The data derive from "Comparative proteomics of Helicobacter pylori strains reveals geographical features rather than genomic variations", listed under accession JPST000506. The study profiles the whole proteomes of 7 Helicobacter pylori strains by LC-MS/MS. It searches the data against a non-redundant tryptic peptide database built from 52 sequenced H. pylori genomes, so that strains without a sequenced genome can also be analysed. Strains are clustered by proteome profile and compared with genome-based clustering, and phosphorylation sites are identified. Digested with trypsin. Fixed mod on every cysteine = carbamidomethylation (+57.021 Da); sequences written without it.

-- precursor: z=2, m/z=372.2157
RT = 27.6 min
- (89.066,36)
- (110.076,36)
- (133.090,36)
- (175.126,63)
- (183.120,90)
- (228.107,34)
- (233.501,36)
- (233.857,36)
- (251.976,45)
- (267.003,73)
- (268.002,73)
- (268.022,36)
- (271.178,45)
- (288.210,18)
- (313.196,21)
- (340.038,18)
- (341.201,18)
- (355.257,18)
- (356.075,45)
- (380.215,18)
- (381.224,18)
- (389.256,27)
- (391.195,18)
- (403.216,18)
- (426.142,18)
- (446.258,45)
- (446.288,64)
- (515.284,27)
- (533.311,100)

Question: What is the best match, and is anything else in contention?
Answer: [Gln->pyro-Glu]-QVSGTLR (0.99)

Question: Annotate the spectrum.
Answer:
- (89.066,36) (unknown)
- (110.076,36) (unknown)
- (133.090,36) (unknown)
- (175.126,63) (y1)
- (183.120,90) (a2)
- (228.107,34) (unknown)
- (233.501,36) (unknown)
- (233.857,36) (unknown)
- (251.976,45) (unknown)
- (267.003,73) (unknown)
- (268.002,73) (unknown)
- (268.022,36) (unknown)
- (271.178,45) (y2-NH3)
- (288.210,18) (y2)
- (313.196,21) (unknown)
- (340.038,18) (unknown)
- (341.201,18) (unknown)
- (355.257,18) (unknown)
- (356.075,45) (unknown)
- (380.215,18) (unknown)
- (381.224,18) (unknown)
- (389.256,27) (y3)
- (391.195,18) (unknown)
- (403.216,18) (unknown)
- (426.142,18) (unknown)
- (446.258,45) (y4)
- (446.288,64) (unknown)
- (515.284,27) (y5-H2O)
- (533.311,100) (y5)